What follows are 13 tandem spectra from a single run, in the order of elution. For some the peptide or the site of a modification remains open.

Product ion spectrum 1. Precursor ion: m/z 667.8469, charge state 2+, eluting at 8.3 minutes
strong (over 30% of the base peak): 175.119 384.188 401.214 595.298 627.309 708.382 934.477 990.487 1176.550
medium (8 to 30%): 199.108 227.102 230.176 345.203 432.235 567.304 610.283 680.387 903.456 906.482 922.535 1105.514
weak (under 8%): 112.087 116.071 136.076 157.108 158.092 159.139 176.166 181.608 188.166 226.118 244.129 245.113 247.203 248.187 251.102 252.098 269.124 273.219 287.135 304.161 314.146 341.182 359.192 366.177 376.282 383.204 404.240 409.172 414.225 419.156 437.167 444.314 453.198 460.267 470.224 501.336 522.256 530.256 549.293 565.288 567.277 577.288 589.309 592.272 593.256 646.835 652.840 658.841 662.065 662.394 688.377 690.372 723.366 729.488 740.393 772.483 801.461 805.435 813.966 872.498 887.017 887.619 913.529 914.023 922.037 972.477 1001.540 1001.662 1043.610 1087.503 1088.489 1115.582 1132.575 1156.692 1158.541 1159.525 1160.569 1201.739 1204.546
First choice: [+229.1629]-DSYIPEPER, 0.99
Annotation: immonium R-NH3 112.087, immonium Y 136.076, y1-H2O 157.108, y1-NH3 158.092, y1 175.119, internal PE-CO 199.108, internal PE 227.102, internal SY 251.102, y2-NH3 287.135, y2 304.161, y3-H2O 383.204, y3-NH3 384.188, y3 401.214, internal PEPE 453.198, y4 530.256, a3 567.304, b3-H2O 577.288, b3 595.298, y5-NH3 610.283, y5 627.309, precursor-H2O(2+) 658.841, b4-H2O 690.372, b4 708.382, y6-NH3 723.366, y6 740.393, b5 805.435, y7 903.456, a6 906.482, b6 934.477, y8-H2O 972.477, y8 990.487, a8 1132.575, b8 1160.569

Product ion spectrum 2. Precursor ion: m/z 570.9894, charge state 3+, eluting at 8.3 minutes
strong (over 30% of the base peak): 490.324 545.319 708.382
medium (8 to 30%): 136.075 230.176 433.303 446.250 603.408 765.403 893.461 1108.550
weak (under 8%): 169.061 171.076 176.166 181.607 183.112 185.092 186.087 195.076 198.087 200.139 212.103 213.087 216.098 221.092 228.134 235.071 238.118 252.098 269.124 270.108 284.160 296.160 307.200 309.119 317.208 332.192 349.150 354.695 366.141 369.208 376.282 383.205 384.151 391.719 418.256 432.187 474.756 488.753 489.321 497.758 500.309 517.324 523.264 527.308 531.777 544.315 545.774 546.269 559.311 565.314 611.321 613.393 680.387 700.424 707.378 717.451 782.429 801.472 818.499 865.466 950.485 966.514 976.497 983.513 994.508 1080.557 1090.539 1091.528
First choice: [+229.1629]-SEVYGQTNIGGK[+229.1629], 0.99
Annotation: immonium Y 136.075, internal GQ 186.087, internal TN-H2O 198.087, internal NI-CO 200.139, internal TN 216.098, internal YG 221.092, internal NI 228.134, b1 317.208, y1 376.282, a2 418.256, y2 433.303, b2 446.250, y3 490.324, a3 517.324, b3-H2O 527.308, b3 545.319, precursor-NH3(3+) 565.314, y4 603.408, a4 680.387, y5-NH3 700.424, b4 708.382, y5 717.451, b5 765.403, y6-NH3 801.472, y6 818.499, a6 865.466, b6 893.461, a7 966.514, b7-H2O 976.497, b7 994.508, a8 1080.557, b8-H2O 1090.539, b8-NH3 1091.528, b8 1108.550

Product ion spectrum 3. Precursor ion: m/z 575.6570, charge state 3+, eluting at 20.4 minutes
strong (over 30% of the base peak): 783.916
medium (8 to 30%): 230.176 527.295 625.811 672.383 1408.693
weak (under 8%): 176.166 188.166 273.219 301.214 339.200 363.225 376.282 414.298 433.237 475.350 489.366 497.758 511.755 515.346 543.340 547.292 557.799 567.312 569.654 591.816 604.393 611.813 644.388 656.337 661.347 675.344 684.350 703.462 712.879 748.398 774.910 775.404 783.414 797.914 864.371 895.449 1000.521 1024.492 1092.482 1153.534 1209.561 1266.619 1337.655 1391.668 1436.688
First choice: [+229.1629]-ALEEAGAEVEVK[+229.1629] and a sodium ion in place of a proton (+21.982 Da), position not fixed by the fragments, 0.90
Annotation: a1 273.219, b1 301.214, y1 376.282, b2 414.298, y2 475.350, a3 515.346, y8(2+) 527.295, b3 543.340, precursor-H2O(3+) 569.654, y9(2+) 591.816, y3 604.393, a4 644.388, y10(2+) 656.337, b4 672.383, y4 703.462, y11(2+) 712.879

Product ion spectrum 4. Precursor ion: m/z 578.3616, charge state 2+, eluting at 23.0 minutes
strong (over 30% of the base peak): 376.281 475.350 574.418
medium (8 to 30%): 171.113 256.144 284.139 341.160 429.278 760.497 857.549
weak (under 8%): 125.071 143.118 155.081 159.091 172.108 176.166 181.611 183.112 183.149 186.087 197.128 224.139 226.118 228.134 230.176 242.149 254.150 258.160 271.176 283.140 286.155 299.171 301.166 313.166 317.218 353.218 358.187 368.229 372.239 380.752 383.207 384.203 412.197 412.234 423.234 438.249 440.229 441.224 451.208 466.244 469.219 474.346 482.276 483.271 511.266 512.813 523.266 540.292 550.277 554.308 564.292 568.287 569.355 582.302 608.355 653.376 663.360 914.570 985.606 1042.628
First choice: IGAGPWVVK[+229.1629], 0.99
Annotation: a2 143.118, internal GP 155.081, immonium W 159.091, b2 171.113, internal GAG 186.087, b3-H2O 224.139, internal AGP 226.118, b3 242.149, internal PW-CO 256.144, internal WV-CO 258.160, a4 271.176, internal GAGP 283.140, internal PW 284.139, internal WV 286.155, b4 299.171, internal GPW 341.160, y4-NH3(2+) 372.239, y1 376.281, y4(2+) 380.752, internal PWV 383.207, internal AGPW 412.197, y5(2+) 429.278, internal GPWV 440.229, y2 475.350, internal PWVV 482.276, a6 554.308, b6-H2O 564.292, precursor-H2O(2+) 569.355, y3 574.418, b6 582.302, b7-H2O 663.360, y4 760.497, y5 857.549, y6 914.570, y7 985.606, y8 1042.628

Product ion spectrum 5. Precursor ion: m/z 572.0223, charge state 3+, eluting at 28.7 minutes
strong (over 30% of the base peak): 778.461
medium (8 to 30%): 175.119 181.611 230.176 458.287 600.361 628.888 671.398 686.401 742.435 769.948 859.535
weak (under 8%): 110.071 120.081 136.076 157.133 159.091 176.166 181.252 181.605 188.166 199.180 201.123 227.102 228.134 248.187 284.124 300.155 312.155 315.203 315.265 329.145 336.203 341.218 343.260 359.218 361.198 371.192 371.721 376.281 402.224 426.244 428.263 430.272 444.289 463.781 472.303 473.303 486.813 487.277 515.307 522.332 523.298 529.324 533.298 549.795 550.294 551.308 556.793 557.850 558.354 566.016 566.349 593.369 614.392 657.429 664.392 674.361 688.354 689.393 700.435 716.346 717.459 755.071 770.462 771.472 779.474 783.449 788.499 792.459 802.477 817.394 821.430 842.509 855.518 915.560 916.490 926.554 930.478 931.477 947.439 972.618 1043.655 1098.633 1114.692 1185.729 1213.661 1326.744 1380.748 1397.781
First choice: [+229.1629]-LDAAAALAAANK[+229.1629]R, 0.99
Annotation: y1 175.119, y3-NH3(2+) 315.203, a1 315.265, internal DAAA 329.145, b1 343.260, y6(2+) 430.272, b2 458.287, y7(2+) 486.813, y8(2+) 522.332, b3 529.324, y9(2+) 557.850, y9(2+) 13C 558.354, precursor-H2O(3+) 566.016, precursor-NH3(3+) 566.349, y10(2+) 593.369, b4 600.361, y11(2+) 628.888, b5 671.398, y12(2+) 686.401, y4-NH3 700.435, y4 717.459, b6 742.435, b12(2+) 770.462, y5-NH3 771.472, y5 788.499, y6-NH3 842.509, b7 855.518, y6 859.535, b8 926.554, y7 972.618, y8 1043.655, y9 1114.692, y10 1185.729

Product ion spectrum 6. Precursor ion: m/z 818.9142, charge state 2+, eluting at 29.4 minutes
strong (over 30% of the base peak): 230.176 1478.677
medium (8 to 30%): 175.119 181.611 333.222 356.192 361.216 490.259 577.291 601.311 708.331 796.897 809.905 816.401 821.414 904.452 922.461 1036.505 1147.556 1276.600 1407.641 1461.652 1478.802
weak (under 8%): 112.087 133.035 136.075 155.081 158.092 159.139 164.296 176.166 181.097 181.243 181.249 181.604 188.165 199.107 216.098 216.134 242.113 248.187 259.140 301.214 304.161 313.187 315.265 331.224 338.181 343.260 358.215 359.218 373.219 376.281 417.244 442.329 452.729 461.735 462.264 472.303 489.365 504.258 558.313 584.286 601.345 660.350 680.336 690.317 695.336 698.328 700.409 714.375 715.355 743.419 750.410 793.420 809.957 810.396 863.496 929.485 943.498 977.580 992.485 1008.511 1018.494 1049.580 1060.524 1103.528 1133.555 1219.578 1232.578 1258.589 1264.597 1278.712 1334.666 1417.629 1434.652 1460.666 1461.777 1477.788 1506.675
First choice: [+229.1629]-MESMITNPMPTR, 0.99
Annotation: immonium R-NH3 112.087, y1-NH3 158.092, y1 175.119, internal PT-H2O 181.097, internal PT 199.107, internal TN 216.098, y2-NH3 259.140, a1 333.222, y3-NH3 356.192, b1 361.216, y3 373.219, a2 462.264, b2 490.259, y4 504.258, b3 577.291, y5-NH3 584.286, y5 601.311, b4-H2O 690.317, y6-NH3 698.328, b4 708.331, y6 715.355, precursor-H2O(2+) 809.905, precursor-NH3(2+) 810.396, y7 816.401, b5 821.414, b6-H2O 904.452, b6 922.461, y8 929.485, a7 1008.511, b7-H2O 1018.494, b7 1036.505, y9 1060.524, b8 1133.555, y10 1147.556, y11-H2O 1258.589, b9 1264.597, y11 1276.600

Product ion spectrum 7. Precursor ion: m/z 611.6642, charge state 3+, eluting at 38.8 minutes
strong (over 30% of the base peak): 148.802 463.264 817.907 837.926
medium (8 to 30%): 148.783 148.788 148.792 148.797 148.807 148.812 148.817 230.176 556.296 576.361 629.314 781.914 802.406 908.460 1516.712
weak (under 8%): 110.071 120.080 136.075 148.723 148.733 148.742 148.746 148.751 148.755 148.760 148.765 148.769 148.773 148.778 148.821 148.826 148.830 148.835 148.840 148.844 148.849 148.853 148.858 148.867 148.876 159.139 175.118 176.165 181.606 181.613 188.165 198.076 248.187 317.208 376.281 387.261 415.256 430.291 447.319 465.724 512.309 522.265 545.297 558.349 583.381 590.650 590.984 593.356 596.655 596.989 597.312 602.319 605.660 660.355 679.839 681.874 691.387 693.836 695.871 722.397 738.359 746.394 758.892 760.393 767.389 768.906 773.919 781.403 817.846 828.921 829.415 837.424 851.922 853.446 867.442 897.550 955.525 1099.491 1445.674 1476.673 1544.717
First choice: no confident match

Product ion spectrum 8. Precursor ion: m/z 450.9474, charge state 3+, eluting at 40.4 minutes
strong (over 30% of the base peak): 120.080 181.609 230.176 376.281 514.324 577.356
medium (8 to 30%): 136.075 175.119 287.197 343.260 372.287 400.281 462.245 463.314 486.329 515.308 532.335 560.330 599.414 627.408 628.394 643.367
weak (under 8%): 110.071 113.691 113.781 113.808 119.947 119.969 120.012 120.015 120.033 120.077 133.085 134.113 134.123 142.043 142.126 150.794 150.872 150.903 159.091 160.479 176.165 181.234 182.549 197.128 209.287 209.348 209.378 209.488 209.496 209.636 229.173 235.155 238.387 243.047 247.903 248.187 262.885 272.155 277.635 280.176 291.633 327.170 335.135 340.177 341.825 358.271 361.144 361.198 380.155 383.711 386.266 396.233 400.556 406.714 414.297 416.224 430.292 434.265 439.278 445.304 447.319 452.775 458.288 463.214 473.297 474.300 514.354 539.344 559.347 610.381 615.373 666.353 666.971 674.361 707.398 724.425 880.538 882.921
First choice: [+229.1629]-GLNIFNSK[+229.1629], 0.99
Annotation: immonium F 120.080, y3-H2O(2+) 280.176, b1 287.197, y1-H2O 358.271, a2 372.287, y1 376.281, b2 400.281, y2-H2O 445.304, y2 463.314, a3 486.329, b3 514.324, y3-H2O 559.347, y3-NH3 560.330, y3 577.356, a4 599.414, b4-NH3 610.381, b4 627.408, y4-NH3 707.398, y4 724.425

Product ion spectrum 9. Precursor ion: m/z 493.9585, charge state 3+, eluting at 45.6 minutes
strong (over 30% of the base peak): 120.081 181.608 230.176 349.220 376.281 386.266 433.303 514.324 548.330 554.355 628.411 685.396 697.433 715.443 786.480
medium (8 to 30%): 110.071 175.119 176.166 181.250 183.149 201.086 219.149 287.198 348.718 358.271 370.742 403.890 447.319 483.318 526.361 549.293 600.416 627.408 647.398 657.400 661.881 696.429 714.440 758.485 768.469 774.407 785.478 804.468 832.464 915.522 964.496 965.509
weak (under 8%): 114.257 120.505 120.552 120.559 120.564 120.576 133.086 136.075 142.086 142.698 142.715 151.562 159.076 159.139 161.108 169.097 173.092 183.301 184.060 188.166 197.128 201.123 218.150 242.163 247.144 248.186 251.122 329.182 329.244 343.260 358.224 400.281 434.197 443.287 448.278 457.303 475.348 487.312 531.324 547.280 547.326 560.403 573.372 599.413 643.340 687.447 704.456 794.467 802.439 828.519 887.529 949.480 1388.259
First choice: [+229.1629]-GVPAMFVN[+0.9840]GK[+229.1629] at M+1, 0.90
Annotation: immonium F 120.081, b1 287.198, a2 358.271, y1 376.281, b2 386.266, y2 433.303, b3 483.318, a4 526.361, y3 548.330, b4 554.355, y4 647.398, a5 657.400, b5 685.396, y5 794.467, a6 804.468, b6 832.464

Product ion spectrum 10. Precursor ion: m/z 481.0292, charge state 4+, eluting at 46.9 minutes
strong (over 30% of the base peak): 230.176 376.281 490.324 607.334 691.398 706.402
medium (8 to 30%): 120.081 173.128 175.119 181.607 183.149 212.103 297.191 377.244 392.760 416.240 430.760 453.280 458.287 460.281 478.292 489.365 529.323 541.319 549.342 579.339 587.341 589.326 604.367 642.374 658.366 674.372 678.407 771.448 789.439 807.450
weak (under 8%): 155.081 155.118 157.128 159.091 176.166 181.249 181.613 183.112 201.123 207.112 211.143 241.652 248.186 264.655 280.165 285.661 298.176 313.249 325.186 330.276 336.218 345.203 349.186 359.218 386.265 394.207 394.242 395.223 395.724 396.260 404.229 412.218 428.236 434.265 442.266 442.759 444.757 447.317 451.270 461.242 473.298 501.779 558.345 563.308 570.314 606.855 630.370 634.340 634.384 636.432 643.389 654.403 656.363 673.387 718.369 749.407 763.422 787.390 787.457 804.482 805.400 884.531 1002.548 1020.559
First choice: [+229.1629]-FTEVTVGGPLSNNK[+229.1629], 0.99
Annotation: immonium F 120.081, internal GP 155.081, internal VT-CO 173.128, internal VT-H2O 183.112, internal PL-CO 183.149, internal VT 201.123, internal PL 211.143, internal GGP 212.103, y1 376.281, b1 377.244, y6-H2O(2+) 442.266, y6-NH3(2+) 442.759, y6(2+) 451.270, b2-H2O 460.281, y2-NH3 473.298, b2 478.292, y2 490.324, a3 579.339, y3-NH3 587.341, b3-H2O 589.326, y3 604.367, b3 607.334, y4-H2O 673.387, y4-NH3 674.372, a4 678.407, y4 691.398, b4 706.402, y5-NH3 787.457, b5-H2O 789.439, y5 804.482, b5 807.450, b8-H2O 1002.548, b8 1020.559

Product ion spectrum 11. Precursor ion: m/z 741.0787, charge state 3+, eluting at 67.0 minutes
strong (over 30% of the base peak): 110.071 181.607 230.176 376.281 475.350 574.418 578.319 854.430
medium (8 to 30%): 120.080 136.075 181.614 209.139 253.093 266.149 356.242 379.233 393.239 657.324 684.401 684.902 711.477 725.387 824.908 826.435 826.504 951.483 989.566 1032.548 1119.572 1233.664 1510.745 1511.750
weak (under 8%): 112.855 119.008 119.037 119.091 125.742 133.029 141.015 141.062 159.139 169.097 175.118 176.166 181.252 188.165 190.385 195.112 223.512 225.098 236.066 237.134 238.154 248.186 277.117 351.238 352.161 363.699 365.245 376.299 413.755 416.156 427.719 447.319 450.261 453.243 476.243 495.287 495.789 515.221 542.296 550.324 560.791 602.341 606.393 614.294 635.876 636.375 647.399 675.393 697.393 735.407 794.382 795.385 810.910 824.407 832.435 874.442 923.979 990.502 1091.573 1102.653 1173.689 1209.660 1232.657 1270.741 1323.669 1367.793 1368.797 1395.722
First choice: [+229.1629]-YGQFEPPALYDHVVK[+229.1629], 0.99
Annotation: immonium H 110.071, immonium F 120.080, immonium Y 136.075, internal PA 169.097, internal PP 195.112, internal HV-CO 209.139, internal DH-CO 225.098, internal HV 237.134, internal DH 253.093, internal PPA 266.149, internal DHV 352.161, y4(2+) 356.242, a1 365.245, y1 376.281, internal PPAL 379.233, b1 393.239, y5(2+) 413.755, internal YDH 416.156, b2 450.261, y2 475.350, y6(2+) 495.287, a3 550.324, y3 574.418, b3 578.319, y9(2+) 635.876, y9(2+) 13C 636.375, internal PPALYD 657.324, y10-H2O(2+) 675.393, y10(2+) 684.401, y10(2+) 13C 684.902, a4 697.393, y4 711.477, b4 725.387, precursor-NH3(3+) 735.407, b12(2+) 824.407, a5 826.435, y5 826.504, b5 854.430, b6 951.483, y6 989.566, a8 1091.573, y7 1102.653, b8 1119.572, y8 1173.689, b9 1232.657, y9 1270.741, y10 1367.793, y10 13C 1368.797, b10 1395.722, b11 1510.745

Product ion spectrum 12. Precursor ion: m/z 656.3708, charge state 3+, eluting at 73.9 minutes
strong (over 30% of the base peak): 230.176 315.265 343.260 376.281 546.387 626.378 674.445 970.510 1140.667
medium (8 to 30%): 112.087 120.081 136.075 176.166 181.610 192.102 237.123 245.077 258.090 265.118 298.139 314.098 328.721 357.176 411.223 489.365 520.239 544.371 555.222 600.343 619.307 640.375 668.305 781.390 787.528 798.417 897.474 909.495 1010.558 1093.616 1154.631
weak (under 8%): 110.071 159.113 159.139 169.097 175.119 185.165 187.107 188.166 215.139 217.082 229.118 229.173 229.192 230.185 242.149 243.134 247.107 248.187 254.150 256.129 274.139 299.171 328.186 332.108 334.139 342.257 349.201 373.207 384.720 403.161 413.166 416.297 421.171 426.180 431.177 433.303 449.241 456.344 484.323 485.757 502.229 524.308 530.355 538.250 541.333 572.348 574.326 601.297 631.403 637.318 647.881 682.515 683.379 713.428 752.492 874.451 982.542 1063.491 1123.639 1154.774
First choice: YTSSVVIDESVIQGIK[+229.1629], 0.99
Annotation: immonium Y 136.075, a2 237.123, b2-H2O 247.107, internal SSV-H2O 256.129, b2 265.118, internal SSV 274.139, internal IQG 299.171, internal VID 328.186, b3-H2O 334.139, internal SSVV 373.207, y1 376.281, b4-H2O 421.171, internal DESV 431.177, y2 489.365, b5-H2O 520.239, b5 538.250, y3 546.387, y9-H2O(2+) 600.343, b6-H2O 619.307, b6 637.318, y4 674.445, y5 787.528, b10-H2O 1063.491

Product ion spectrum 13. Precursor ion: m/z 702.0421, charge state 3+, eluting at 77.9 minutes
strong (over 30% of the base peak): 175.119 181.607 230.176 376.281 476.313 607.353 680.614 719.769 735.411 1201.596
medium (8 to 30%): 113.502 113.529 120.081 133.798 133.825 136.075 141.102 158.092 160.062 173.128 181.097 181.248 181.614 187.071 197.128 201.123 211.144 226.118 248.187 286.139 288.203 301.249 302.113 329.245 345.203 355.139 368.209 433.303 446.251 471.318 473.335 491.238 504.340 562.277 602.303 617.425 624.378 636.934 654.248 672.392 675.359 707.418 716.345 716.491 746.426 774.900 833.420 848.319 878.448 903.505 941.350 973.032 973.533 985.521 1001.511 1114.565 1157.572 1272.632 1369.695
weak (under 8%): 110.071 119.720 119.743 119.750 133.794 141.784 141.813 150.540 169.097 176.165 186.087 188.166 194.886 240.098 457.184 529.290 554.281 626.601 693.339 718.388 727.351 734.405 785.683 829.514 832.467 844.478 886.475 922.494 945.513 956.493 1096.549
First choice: [+229.1629]-VFMQPASEGT[-18.0106]GIIAGGAMR, 0.80; else anything else, 0.20
Annotation: immonium F 120.081, y1-NH3 158.092, y1 175.119, internal AGG 186.087, a1 301.249, b1 329.245, b2 476.313, y5 491.238, y6 562.277, b3 607.353, y7 675.359, b4-NH3 718.388, b4 735.411, b5 832.467, b6-NH3 886.475, b6 903.505, y11 985.521, y12-H2O 1096.549, y12 1114.565, y13 1201.596, y14 1272.632, y15 1369.695

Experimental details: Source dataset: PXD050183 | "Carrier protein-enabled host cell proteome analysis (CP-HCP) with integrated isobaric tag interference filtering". Material from Escherichia coli was analysed. The study tests how a high-abundance recombinant protein (BSA) interferes with quantification of E. coli host cell proteins in TMT-multiplexed carrier-proteome experiments. It compares MS2 and MS3 (SPS with real-time search) acquisition methods and introduces an interference detection channel to flag co-isolation and co-fragmentation. Recorded for this sample: strain: DH5-alpha; material: cell lysate digest; medium: LB broth. Digestion was done with trypsin. Instrument used: Orbitrap Fusion. Fragmentation used: HCD.